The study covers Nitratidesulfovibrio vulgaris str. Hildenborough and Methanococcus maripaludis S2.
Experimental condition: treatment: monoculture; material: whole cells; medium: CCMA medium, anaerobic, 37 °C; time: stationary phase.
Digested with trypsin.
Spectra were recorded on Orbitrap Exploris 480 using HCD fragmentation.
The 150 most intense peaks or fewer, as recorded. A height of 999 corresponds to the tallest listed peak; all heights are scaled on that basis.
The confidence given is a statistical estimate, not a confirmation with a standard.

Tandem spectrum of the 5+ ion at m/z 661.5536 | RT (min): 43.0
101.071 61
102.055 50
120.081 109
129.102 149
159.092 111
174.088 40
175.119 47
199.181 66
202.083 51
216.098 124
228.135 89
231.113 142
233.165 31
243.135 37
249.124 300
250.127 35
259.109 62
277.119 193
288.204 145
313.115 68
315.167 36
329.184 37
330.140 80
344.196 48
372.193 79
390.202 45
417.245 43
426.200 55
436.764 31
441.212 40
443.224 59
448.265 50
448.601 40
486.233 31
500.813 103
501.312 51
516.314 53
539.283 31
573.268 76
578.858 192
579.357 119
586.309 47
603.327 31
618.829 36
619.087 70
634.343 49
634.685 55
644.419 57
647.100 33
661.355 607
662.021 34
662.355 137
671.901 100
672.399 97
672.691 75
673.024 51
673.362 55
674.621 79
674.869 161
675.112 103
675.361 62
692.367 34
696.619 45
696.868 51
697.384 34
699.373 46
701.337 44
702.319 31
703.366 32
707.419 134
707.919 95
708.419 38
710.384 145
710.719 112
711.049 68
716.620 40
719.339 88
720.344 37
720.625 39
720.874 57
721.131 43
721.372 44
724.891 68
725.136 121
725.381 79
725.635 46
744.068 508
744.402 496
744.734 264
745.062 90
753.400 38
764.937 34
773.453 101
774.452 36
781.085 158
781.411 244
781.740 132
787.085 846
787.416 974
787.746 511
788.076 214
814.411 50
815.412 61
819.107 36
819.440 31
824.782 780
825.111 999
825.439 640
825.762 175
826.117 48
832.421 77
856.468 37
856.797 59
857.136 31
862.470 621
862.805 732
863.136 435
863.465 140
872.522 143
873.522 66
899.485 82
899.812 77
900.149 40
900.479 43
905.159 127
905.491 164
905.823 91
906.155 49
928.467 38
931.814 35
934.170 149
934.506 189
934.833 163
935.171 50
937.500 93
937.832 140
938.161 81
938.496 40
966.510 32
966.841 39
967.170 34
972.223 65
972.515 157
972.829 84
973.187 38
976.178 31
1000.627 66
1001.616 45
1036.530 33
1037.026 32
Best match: EFINSQLLETLDRDTDAWGVKVEKVELR - near certain, 99%
Mods: none
Elemental formula: C146H235N39O48
Calculated mass: 3302.7147 Da
Share of listed intensity explained: 72%
Bonds covered: 22 of 27
Protein match: Band 7 protein:Stomatin (MMP1036, Q6LYF5)
Measured neutral mass: 3302.732 Da
Stretches of unproven order: E1-F2, R13-T15, G19-V20, E23-K24
Peak identities:
- 175.119: y1
- 288.204: y2
- 417.245: y3
- 516.314: y4
- 773.453: y6
- 872.522: y7
- 436.764: y7^2+
- 1000.627: y8
- 500.813: y8^2+
- 578.858: y10^2+
- 671.901: y11^2+
- 448.265: y11^3+
- 707.419: y12^2+
- 764.937: y13^2+
- 634.343: y16^3+
- 672.691: y17^3+
- 710.384: y18^3+
- 744.068: y19^3+
- 787.085: y20^3+
- 824.782: y21^3+
- 862.470: y22^3+
- 905.159: y23^3+
- 934.170: y24^3+
- 277.119: b2
- 390.202: b3
- 719.339: b6
- 832.421: b7
- 259.109: b2-18
- 372.193: b3-18
- 486.233: b4-18
- 573.268: b5-18
- 702.319: b6-17
- 814.411: b7-18
- 102.055: a1
- 249.124: a2
- 174.088: internal NS-28
- 202.083: internal NS
- 216.098: internal SQ
- 228.135: internal IN
- 243.135: internal LE
- 315.167: internal INS
- 329.184: internal SQL
- 330.140: internal NSQ
- 443.224: internal INSQ
- 101.071: immonium Q
- 120.081: immonium F
- 159.092: immonium W
- 250.127: a2 isotope
- 448.601: y11^3+ isotope
- 501.312: y8^2+ isotope
- 579.357: y10^2+ isotope
- 672.399: y11^2+ isotope
- 673.024: y17^3+ isotope
- 673.362: y17^3+ 2nd isotope
- 707.919: y12^2+ isotope
- 708.419: y12^2+ 2nd isotope
- 710.719: y18^3+ isotope
- 711.049: y18^3+ 2nd isotope
- 720.344: b6 isotope
- 744.402: y19^3+ isotope
- 744.734: y19^3+ 2nd isotope
- 745.062: y19^3+ 3rd isotope
- 774.452: y6 isotope
- 787.416: y20^3+ isotope
- 787.746: y20^3+ 2nd isotope
- 788.076: y20^3+ 3rd isotope
- 825.111: y21^3+ isotope
- 825.439: y21^3+ 2nd isotope
- 862.805: y22^3+ isotope
- 863.136: y22^3+ 2nd isotope
- 863.465: y22^3+ 3rd isotope
- 873.522: y7 isotope
- 905.491: y23^3+ isotope
- 905.823: y23^3+ 2nd isotope
- 906.155: y23^3+ 3rd isotope
- 934.506: y24^3+ isotope
- 934.833: y24^3+ 2nd isotope
- 935.171: y24^3+ 3rd isotope